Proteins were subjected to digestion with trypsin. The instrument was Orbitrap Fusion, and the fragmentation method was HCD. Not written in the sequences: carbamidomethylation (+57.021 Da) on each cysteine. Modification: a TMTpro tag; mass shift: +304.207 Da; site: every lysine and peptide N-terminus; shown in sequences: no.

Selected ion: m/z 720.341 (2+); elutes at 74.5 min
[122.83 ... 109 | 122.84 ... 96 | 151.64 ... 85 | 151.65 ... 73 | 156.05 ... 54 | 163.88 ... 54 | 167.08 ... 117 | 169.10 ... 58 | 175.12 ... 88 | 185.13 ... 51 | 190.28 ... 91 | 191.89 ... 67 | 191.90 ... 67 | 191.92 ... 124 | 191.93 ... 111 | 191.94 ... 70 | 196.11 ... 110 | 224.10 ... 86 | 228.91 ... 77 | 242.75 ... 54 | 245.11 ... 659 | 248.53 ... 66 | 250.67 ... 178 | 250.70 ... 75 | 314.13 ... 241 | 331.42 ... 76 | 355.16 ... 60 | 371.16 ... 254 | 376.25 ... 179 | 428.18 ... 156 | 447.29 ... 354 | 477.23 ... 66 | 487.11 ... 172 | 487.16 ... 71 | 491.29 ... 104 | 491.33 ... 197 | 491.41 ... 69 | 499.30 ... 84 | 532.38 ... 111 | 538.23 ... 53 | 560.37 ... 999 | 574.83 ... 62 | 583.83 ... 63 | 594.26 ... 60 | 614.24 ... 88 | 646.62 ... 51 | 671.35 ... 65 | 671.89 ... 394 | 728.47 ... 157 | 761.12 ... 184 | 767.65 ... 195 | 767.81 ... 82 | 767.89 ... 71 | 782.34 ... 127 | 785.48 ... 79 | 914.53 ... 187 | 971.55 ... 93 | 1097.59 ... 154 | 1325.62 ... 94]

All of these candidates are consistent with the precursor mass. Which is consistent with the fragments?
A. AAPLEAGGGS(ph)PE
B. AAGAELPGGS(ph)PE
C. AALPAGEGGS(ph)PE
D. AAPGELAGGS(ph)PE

AALPAGEGGS(ph)PE, candidate C. Ion matches (b and y): 5 for A, 5 for B, 8 for C and 5 for D.

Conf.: near certain
Peaks accounted for: 560.37 = b3, 245.11 = y2, 447.29 = b2, 371.16 = y4-H3PO4, 314.13 = y3-H3PO4, 914.53 = b7, 376.25 = b1, 728.47 = b5, 428.18 = y5-H3PO4, 1097.59 = b10-H3PO4, 782.34 = y9-H3PO4, 532.38 = a3, 971.55 = b8, 614.24 = y7-H3PO4, 785.48 = b6, 671.35 = precursor-H3PO4²⁺, 355.16 = internal PAGE, 169.10 = internal PA